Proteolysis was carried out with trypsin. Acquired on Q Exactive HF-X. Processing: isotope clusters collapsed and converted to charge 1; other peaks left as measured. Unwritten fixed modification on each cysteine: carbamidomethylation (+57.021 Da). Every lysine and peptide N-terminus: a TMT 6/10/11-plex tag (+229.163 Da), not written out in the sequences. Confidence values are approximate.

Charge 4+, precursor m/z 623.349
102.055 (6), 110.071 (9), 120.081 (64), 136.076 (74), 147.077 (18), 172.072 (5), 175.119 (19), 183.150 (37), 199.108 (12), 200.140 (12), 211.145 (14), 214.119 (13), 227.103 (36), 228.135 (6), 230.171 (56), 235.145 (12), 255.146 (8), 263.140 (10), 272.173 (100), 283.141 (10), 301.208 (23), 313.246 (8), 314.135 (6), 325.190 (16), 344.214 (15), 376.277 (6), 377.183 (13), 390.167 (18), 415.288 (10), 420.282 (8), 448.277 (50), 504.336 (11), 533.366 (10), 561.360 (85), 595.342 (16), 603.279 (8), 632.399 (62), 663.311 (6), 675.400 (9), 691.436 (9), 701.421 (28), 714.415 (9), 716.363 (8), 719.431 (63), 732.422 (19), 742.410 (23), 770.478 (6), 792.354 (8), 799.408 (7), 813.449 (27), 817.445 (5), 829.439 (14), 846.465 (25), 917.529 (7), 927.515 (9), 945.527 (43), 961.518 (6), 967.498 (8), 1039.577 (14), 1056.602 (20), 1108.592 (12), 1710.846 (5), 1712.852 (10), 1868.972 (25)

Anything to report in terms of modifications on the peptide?
Nope.

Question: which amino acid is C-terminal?
Glutamine, i.e. Q.

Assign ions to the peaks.
102.06 Imm-E, 120.08 Imm-F, 136.08 Imm-Y, 147.08 y1, 172.07 internal NG, 183.15 internal LP-CO, 199.11 internal PE-CO, 200.14 internal NL-CO, 211.15 internal LP, 214.12 internal VN, 227.10 internal PE, 228.14 internal NL, 230.17 whole tag, 235.15 internal YV-CO, 263.14 internal YV, 301.21 b1, 314.14 internal SPE, 325.19 internal NLP, 377.18 internal YVN, 390.17 internal PEY, 415.29 internal GK, 420.28 a2, 448.28 b2, 504.34 y2, 533.37 a3, 561.36 b3, 603.28 internal PEYVN, 632.40 b4, 675.40 y4, 691.44 a5, 701.42 b5-H2O, 716.36 internal PEYVNL, 719.43 b5, 732.42 y5, 829.44 y6-NH3, 846.47 y6, 917.53 a7, 927.52 b7-H2O, 945.53 b7, 1039.58 y8-NH3, 1056.60 y8, 1108.59 b8

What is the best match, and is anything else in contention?
AFLASPEYVNLPINGNGKQ (firm, 99%)

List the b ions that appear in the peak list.
b1, b2, b3, b4, b5, b7 and b8.

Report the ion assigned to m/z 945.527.
The signal at m/z 945.527 is annotated b7: the first 7 residues (AFLASPE), charge 1+.

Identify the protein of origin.
Glutathione S-transferase P (GSTP1, P09211), residues 192 to 210.